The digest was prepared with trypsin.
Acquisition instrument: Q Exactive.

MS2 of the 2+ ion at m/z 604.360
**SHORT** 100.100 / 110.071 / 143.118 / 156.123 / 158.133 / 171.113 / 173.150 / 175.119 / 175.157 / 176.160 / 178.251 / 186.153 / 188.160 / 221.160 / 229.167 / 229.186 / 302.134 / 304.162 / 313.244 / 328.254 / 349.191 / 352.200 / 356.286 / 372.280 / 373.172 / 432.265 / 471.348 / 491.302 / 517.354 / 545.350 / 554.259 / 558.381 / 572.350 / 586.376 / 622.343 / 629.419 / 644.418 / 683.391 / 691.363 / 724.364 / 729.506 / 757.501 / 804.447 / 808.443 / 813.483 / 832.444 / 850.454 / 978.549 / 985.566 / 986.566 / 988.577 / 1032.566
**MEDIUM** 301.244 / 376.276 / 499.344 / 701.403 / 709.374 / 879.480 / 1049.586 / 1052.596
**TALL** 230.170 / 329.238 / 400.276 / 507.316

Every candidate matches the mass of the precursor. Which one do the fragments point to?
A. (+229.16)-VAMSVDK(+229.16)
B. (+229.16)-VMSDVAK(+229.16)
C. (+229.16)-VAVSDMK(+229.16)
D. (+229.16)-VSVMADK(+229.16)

(+229.16)-VAVSDMK(+229.16), labeled C.

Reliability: 99%
What each peak is:
- tag ion, 230.17
- y2, 507.32
- b2, 400.28
- b1, 329.24
- b5, 701.40
- a1, 301.24
- y1, 376.28
- y6, 879.48
- y4, 709.37
- b3, 499.34
- y5, 808.44
- y3, 622.34
- a2, 372.28
- b4, 586.38
- a3, 471.35
- b6, 832.44
- int AV, 171.11
- int AV-28, 143.12
- int AVSD, 373.17
- a4, 558.38
- a6, 804.45
- int VSD, 302.13
- y4-18, 691.36
- b5-18, 683.39